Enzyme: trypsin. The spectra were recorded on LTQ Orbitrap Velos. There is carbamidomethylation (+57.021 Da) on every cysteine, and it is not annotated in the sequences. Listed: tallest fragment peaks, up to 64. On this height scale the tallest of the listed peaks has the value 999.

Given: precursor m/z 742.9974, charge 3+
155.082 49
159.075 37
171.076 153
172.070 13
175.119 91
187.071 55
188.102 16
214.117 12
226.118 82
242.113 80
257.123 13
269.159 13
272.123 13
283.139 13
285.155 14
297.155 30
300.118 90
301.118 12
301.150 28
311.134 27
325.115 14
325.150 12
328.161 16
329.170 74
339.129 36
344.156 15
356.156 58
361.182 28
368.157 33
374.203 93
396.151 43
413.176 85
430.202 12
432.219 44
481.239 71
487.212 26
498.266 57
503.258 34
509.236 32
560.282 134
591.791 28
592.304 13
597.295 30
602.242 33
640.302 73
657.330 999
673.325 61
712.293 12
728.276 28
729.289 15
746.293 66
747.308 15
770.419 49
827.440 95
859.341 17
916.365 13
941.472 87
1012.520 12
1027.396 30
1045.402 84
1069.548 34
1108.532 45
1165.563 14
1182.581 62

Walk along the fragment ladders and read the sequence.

Neutral precursor mass: 2225.970 Da, from m/z 742.9974 at charge 3+.

Reading from the C-terminal end, the y series starts at water plus a proton (19.018):
y1 175.119: +156.101 = R
y(n) 361.182: +186.063 = possibly W, or A + D, or E + G (order not shown)
y(n) 432.219: +71.037 = A
y(n) 503.258: +71.039 = A
y(n) 560.282: +57.024 = G
y(n) 657.330: +97.048 = P
y(n) 770.419: +113.089 = L/I
y(n) 827.440: +57.021 = G
y(n) 941.472: +114.032 = N
y(n) 1012.520: +71.048 = A
y(n) 1069.548: +57.028 = G
y(n) 1182.581: +113.033 = P(+15.99)
Step from the final y ion to the whole peptide (MH+): 1044.40 = an unresolved gap

b series | from N-terminus | start H+ (1.007):
b(n) 187.071: +186.064 = possibly W, or A + D, or E + G (order not shown)
b(n) 487.212: +300.141 = possibly H + Y, or N + W (order not shown)
b(n) 602.242: +115.030 = D
b(n) 746.293: +144.051 = possibly G + S (order not shown)
b(n) 859.341: +113.048 = P(+15.99)
b(n) 916.365: +57.024 = G
b(n) 1045.402: +129.037 = E

Partial sequence: [186.064 Da][300.141 Da]D[144.051 Da]P(ox)GEP(ox)GANGLPGAA[186.063 Da]R. L is written for L/I.

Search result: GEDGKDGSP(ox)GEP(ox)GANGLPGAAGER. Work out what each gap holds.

186.064 = GE (calculated 186.064)
300.141 = DGK (calculated 300.143)
144.051 = GS (calculated 144.053)
186.063 = GE (calculated 186.064)
Whole peptide: calculated 2225.978 Da, measured 2225.970.

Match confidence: high, 90%
Fragment matches: 155.082 (internal PG), 159.075 (a2), 171.076 (internal P(ox)G), 172.070 (internal NG), 175.119 (y1), 187.071 (b2), 226.118 (internal PGA), 242.113 (internal P(ox)GA), 257.123 (internal GAAG), 285.155 (internal NGL), 297.155 (internal PGAA), 300.118 (internal P(ox)GE), 301.150 (internal DGK), 329.170 (y7(2+)), 344.156 (y3-NH3), 356.156 (internal P(ox)GAN), 361.182 (y3), 413.176 (internal P(ox)GANG), 432.219 (y4), 487.212 (b5), 503.258 (y5), 560.282 (y6), 591.791 (y13(2+)), 602.242 (b6), 640.302 (y7-NH3), 657.330 (y7), 728.276 (b8-H2O), 729.289 (b16(2+)), 746.293 (b8), 770.419 (y8), 827.440 (y9), 859.341 (b9), 916.365 (b10), 941.472 (y10), 1012.520 (y11), 1027.396 (b11-H2O), 1045.402 (b11), 1069.548 (y12), 1165.563 (y13-NH3), 1182.581 (y13)